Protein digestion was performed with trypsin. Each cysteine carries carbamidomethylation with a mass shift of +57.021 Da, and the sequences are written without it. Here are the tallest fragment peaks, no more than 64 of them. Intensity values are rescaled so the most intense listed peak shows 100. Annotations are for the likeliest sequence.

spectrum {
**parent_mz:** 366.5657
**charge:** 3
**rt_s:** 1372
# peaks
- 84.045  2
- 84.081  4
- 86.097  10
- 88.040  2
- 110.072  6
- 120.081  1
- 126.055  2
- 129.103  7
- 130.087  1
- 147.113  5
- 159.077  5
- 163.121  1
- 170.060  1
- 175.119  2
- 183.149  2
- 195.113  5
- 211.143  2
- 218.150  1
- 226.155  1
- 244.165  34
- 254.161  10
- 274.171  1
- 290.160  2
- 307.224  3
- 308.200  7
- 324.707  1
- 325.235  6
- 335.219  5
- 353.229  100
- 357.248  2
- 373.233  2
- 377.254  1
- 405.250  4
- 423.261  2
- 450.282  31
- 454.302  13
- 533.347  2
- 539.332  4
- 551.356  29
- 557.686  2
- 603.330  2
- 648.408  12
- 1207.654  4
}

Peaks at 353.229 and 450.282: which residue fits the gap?
A difference of 97.053 is observed; it matches proline (P), residue mass 97.053.

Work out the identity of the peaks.
m/z 147.113: y1
m/z 244.165: y2
m/z 357.248: y3
m/z 454.302: y4
m/z 551.356: y5
m/z 648.408: y6
m/z 324.707: y6++
m/z 373.233: y7++
m/z 254.161: b2
m/z 353.229: b3
m/z 450.282: b4
m/z 274.171: b5++
m/z 129.103: y1-H2O
m/z 130.087: y1-NH3
m/z 226.155: y2-H2O
m/z 335.219: b3-H2O
m/z 325.235: a3
m/z 183.149: internal PL-CO
m/z 195.113: internal PP
m/z 211.143: internal PL
m/z 405.250: internal PPPL
m/z 84.081: imm(K-NH3)
m/z 86.097: imm(L/I)

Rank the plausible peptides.
RPVPPPPLPK (0.99)

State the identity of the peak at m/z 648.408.
m/z 648.408 is assigned as y6, that is, the last 6 residues (PPPLPK), charge 1+.

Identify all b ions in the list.
b2, b3, b4 and b5.